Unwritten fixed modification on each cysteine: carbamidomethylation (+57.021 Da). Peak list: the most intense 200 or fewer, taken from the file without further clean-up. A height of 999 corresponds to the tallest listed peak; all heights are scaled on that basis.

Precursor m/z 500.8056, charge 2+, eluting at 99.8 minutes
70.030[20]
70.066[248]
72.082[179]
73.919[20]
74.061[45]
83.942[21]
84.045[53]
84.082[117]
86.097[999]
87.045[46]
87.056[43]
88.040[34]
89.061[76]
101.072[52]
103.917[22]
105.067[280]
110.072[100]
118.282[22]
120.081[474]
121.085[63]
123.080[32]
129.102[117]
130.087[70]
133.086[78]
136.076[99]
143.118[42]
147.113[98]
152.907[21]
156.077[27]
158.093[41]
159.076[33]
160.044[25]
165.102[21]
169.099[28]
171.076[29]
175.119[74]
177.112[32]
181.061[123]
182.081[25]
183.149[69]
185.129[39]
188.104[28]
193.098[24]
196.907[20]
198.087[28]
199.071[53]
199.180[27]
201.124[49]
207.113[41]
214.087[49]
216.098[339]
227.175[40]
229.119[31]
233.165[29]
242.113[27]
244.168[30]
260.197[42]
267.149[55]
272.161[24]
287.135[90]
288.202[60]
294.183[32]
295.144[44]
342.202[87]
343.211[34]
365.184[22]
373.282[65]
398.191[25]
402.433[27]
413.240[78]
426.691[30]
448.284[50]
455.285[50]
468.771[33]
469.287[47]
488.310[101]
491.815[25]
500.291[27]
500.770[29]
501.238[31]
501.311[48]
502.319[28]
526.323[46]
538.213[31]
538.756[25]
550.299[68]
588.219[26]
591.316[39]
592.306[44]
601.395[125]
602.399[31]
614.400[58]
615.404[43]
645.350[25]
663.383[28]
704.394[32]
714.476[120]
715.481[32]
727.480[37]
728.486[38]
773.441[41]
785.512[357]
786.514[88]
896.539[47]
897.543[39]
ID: SQALLDLLK - 0.99
Chemical formula: C45H81N11O14
Calculated monoisotopic mass: 999.5964 Da
Matched intensity: 45%
Bonds covered: 7 of 8
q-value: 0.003
Source protein: m7GpppN-mRNA hydrolase (DCP2, P53550)
Location: 489-497
Species: Saccharomyces cerevisiae
Measured neutral mass: 999.597 Da
Stretches of unproven order: S1-Q2
Interpreted peaks:
Q-NH3 immonium: 84.05
K-NH3 immonium: 84.08
L/I immonium: 86.10
D immonium: 88.04
Q immonium: 101.07
y1-H2O+: 129.10
y1-NH3+: 130.09
y1+: 147.11
a2+: 188.10
b2-H2O+: 198.09
b2-NH3+: 199.07
b2+: 216.10
y2+: 260.20
b3+: 287.14
int LLD: 342.20
y3+: 373.28
int ALLD: 413.24
y8-H2O++: 448.28
int LLDL: 455.29
y4+: 488.31
y5+: 601.40
y5+ isotope: 602.40
y6+: 714.48
y6+ isotope: 715.48
y7+: 785.51
y7+ isotope: 786.51
y8-NH3+: 896.54
y8-NH3+ isotope: 897.54

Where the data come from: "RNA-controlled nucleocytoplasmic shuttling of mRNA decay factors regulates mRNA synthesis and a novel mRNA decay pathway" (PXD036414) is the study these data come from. The material is from Saccharomyces cerevisiae. Sample conditions: treatment: anti-FLAG pull-down (bait Xrn1-FLAG); extract: SDS-PAGE in-gel tryptic digest. The protease used was trypsin. MS2 spectra: HCD, acquired on Q Exactive.